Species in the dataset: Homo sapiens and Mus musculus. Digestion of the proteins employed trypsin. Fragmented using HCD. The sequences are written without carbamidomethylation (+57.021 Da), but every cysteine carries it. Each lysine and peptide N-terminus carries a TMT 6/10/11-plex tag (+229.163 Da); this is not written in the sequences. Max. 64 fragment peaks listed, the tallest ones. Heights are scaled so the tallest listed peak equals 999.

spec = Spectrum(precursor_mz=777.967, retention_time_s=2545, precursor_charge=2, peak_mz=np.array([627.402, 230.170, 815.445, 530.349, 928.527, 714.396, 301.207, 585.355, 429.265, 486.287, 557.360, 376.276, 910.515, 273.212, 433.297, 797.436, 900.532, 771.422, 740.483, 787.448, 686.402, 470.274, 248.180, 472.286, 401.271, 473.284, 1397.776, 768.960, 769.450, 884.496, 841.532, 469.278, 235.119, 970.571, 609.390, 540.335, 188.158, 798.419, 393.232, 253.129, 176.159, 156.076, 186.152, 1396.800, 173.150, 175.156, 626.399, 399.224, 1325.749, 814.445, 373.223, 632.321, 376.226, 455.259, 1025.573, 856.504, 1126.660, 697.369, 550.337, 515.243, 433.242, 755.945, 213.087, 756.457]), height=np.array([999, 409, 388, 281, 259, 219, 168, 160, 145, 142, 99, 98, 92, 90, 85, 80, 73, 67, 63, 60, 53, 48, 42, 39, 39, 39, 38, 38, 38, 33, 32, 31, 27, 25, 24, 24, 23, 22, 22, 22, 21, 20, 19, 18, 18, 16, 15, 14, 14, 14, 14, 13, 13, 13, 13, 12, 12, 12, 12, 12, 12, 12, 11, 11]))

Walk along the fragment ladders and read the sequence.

The precursor sits at m/z 777.967 with charge 2+, so the neutral mass is 1553.919 Da.

From a start of water plus a proton (19.018), the y ions read from the C-terminal end:
y1 376.276: +357.258 = K(+229.16)
y2 433.297: +57.021 = G
y3 530.349: +97.052 = P
y4 627.402: +97.053 = P
y5 740.483: +113.081 = L/I
y6 841.532: +101.049 = T
y7 970.571: +129.039 = E
y 1126.660: +156.089 = a gap (could be R, or G + V, in either order)
MH+ minus the last y ion: 428.27 = a gap (could be A + Q, after taking off the terminal +229.16, in either order)

b ladder, read from the N-terminal end, beginning with a proton (1.007):
b1 301.207: +300.200 = A with the terminal +229.16
b2 429.265: +128.058 = Q
b3 486.287: +57.022 = G
b4 585.355: +99.068 = V
b5 714.396: +129.041 = E
b6 815.445: +101.049 = T
b7 928.527: +113.082 = L/I
b8 1025.573: +97.046 = P
Remaining mass between the last b ion and MH+ - H2O: 511.34 = residues not identified by this step

Record: peptide AQGVETLPPGK, matched; mass 1553.918 Da, calculated. The masses do not tell L from I, so that choice is not read from the ladders.

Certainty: confident
Interpreted peaks: cleaved tag = 230.170, a1+ = 273.212, b1+ = 301.207, y1+ = 376.276, a2+ = 401.271, b2+ = 429.265, y2+ = 433.297, b3+ = 486.287, y3+ = 530.349, a4+ = 557.360, b4+ = 585.355, y4-H2O+ = 609.390, y4+ = 627.402, a5+ = 686.402, b5-NH3+ = 697.369, b5+ = 714.396, y5+ = 740.483, parent-H2O++ = 768.960, parent-NH3++ = 769.450, a6+ = 787.448, b6-H2O+ = 797.436, b6-NH3+ = 798.419, b6+ = 815.445, y6+ = 841.532, a7+ = 900.532, b7-H2O+ = 910.515, b7+ = 928.527, y7+ = 970.571, b8+ = 1025.573, y9+ = 1126.660